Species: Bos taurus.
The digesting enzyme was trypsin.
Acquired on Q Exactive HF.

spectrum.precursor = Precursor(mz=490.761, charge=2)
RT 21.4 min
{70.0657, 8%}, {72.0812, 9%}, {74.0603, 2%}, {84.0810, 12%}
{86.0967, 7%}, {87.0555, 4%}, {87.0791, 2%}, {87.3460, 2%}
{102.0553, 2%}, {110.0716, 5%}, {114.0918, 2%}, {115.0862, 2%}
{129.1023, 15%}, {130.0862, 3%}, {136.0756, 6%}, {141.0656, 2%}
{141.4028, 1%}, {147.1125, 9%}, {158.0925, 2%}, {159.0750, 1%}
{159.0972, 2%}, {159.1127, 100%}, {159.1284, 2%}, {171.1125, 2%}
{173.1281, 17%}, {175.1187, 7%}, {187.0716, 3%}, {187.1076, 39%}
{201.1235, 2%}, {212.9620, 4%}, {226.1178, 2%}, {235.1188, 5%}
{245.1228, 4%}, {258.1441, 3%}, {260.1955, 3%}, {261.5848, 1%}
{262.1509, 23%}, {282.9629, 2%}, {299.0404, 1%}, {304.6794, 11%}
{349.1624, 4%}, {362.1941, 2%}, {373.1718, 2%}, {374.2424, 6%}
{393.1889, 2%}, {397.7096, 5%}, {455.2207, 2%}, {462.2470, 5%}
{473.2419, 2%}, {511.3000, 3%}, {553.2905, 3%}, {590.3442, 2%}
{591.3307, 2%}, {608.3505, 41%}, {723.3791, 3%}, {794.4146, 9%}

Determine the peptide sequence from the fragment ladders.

Precursor: m/z 490.761; charge: 2+; neutral mass: 979.507 Da.

y series, C-terminal residue first, counted from water plus a proton (19.018):
y1 147.1125: +128.0947 = K
y2 260.1955: +113.0830 = L/I
y3 374.2424: +114.0469 = N
y4 511.3000: +137.0576 = H
y5 608.3505: +97.0505 = P
y6 723.3791: +115.0286 = D
y7 794.4146: +71.0355 = A
The last y ion falls 186.10 short of MH+, which corresponds to perhaps S + V (order unknown)

For the b series, read from the N-terminus and start from a proton (1.007):
b2 187.1076: +186.1003 = perhaps S + V (order unknown)
b3 258.1441: +71.0365 = A
b4 373.1718: +115.0277 = D

The steps fix <gap 186.1003>ADPHNLK, where a mass stands for residues that they leave open. Leu and Ile weigh the same, so both are written L.

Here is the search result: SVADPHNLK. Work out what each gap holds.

SV weighs 186.100, for the gap of 186.1003.
Peptide mass: 979.509 Da (calculated).

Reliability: 99%
Assignments: 159.11 is a2, 608.35 is y5, 187.11 is b2, 129.10 is y1-18, 84.08 is imm(K-17), 304.68 is y5(2+), 794.41 is y7, 72.08 is imm(V), 147.11 is y1, 70.07 is imm(P), 86.10 is imm(L/I), 374.24 is y3, 110.07 is imm(H), 397.71 is y7(2+), 462.25 is PHNL internal, 235.12 is PH internal, 349.16 is PHN internal, 87.06 is imm(N), 511.30 is y4, 187.07 is AD internal, 258.14 is b3, 130.09 is y1-17, 260.20 is y2, 723.38 is y6, 171.11 is VA internal, 591.33 is y5-17, 373.17 is b4, 362.19 is y6(2+), 159.08 is AD-28 internal